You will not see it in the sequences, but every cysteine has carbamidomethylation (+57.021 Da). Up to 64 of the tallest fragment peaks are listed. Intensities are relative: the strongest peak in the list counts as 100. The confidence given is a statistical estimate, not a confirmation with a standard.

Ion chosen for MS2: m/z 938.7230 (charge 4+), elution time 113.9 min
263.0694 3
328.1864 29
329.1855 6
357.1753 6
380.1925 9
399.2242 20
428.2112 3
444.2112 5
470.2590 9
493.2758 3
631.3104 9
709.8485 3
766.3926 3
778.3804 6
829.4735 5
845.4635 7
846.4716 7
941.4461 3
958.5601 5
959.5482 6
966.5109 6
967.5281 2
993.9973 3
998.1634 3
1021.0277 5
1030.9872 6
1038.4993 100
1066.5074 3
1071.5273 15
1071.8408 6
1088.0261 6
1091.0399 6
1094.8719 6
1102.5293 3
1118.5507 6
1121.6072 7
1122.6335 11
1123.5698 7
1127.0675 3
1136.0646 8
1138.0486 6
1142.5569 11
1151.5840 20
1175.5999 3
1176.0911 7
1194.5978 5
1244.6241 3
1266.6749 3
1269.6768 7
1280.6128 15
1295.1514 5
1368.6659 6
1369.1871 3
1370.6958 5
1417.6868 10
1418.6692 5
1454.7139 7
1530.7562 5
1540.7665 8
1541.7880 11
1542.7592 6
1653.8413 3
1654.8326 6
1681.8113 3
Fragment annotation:
b3	328.1864
internal IHE	380.1925
b4	399.2242
b5	470.2590
internal IHEI	493.2758
y6	631.3104
y7	778.3804
y8	941.4461
y9	1038.4993
y31 3+	1094.8719
y32 3+	1118.5507
y10	1151.5840
y22 2+	1175.5999
y11	1280.6128
y12	1417.6868
y13	1530.7562
Suggested sequence: DVIAAAGYGQAFTHGIGHGIGLDIHEIPYFGNVEGR
How sure: strong
Not ruled out: none
PTMs: none | Error: +2.3 ppm | Intensity explained: 49% | Bonds covered: 12 of 35 | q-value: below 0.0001 | Protein match: Aminopeptidase P family protein (IGS65_009205, A0AAX1K256) | Organism: Streptococcus mutans | Observed mass: 3750.863 Da | Order not fixed by the main ion series: D1-I3, A6-H14, G15-D23, G31-R36

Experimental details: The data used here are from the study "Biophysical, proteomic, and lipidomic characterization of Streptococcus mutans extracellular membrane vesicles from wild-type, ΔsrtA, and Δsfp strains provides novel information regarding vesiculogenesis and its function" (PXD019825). The sample comes from Streptococcus mutans serotype C. Recorded for this sample: material: cytoplasmic membrane; medium: Terleckyj defined medium; genotype: sfp deletion. Proteolytic enzyme: trypsin. The measurements were made on Q Exactive HF.